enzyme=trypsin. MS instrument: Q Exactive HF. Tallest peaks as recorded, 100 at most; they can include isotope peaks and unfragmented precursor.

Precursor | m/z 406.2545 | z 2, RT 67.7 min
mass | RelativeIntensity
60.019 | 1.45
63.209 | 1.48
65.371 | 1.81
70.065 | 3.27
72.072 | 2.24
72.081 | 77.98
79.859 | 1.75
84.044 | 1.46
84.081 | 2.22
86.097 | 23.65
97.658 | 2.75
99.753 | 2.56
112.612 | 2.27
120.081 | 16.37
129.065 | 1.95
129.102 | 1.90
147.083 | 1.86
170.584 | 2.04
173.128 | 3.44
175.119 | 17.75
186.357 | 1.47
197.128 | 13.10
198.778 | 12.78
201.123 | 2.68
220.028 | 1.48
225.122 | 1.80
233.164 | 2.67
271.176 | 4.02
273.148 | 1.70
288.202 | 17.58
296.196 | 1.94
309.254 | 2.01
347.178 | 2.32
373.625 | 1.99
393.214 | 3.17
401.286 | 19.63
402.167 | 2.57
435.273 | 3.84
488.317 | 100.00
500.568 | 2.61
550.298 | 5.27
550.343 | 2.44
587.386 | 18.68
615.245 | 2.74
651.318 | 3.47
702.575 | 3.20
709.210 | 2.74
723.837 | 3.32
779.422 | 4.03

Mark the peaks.
72.081 immonium V; 84.044 a1; 86.097 immonium L/I; 173.128 internal-SI-CO; 175.119 y1; 197.128 a2; 201.123 internal-SI; 225.122 b2; 271.176 y2-NH3; 288.202 y2; 296.196 a3; 393.214 b4-H2O; 401.286 y3; 488.317 y4; 587.386 y5

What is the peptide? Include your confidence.
[Gln->pyro-Glu]-QIVSILR, probability 99%